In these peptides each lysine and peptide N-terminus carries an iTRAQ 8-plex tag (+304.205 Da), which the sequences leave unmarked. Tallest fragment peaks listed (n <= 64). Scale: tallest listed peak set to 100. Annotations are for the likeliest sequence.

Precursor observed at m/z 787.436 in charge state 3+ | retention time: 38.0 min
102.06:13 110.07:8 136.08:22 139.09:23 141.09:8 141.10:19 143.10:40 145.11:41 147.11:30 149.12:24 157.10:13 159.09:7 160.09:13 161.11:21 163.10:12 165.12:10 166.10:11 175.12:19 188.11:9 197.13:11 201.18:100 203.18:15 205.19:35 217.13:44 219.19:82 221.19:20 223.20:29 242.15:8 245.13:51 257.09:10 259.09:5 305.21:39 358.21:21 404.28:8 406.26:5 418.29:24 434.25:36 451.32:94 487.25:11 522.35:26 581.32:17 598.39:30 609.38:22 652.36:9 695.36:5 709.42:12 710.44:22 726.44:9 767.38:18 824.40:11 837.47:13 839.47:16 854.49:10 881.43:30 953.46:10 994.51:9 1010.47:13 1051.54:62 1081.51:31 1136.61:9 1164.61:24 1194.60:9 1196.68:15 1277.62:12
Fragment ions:
| m/z | ion |
|---|---|
| 451.32 | y1 +K |
| 522.35 | y2 +A |
| 609.38 | y3 +S |
| 710.44 | y4 +T |
| 839.47 | y5 +E |
| 1196.68 | y8 +PFL |
| 434.25 | b1 +E |
| 581.32 | b2 +F |
| 652.36 | b3 +A |
| 767.38 | b4 +D |
| 881.43 | b5 +N |
| 994.51 | b6 +L |
| 1051.54 | b7 +G |
| 1164.61 | b8 +I |
| 406.26 | a1 |
| 358.21 | internal IPF |
| 487.25 | internal PFLE |
| 102.06 | imm. E |
| 305.21 | tag ion |
Top hit: EFADNLGIPFLETSAK (99%)
Elemental formula: C94[13C]14H170N24[15N]2O32
Calculated monoisotopic mass: 2359.2885 Da
Intensity explained: 34%
Bonds covered: 13 of 15
Taxon: Acanthochromis polyacanthus
Residues the ladder does not order: P9-L11

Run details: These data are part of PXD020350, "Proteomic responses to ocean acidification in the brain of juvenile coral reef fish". Sample source (organism): Acanthochromis polyacanthus. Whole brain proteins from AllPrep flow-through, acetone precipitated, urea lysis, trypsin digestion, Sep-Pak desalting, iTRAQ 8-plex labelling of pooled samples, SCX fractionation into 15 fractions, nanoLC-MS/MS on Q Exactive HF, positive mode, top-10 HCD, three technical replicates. The sample: material: whole brain; time: juvenile, 5 weeks old; extract: protein, tryptic peptides, SCX fractionated; mixed channels: control and elevated CO2 (short-term, long-term, inter-generational) for sensitive and tolerant parental phenotypes. Enzyme used for proteolysis: trypsin. The measurements were made on Q Exactive HF.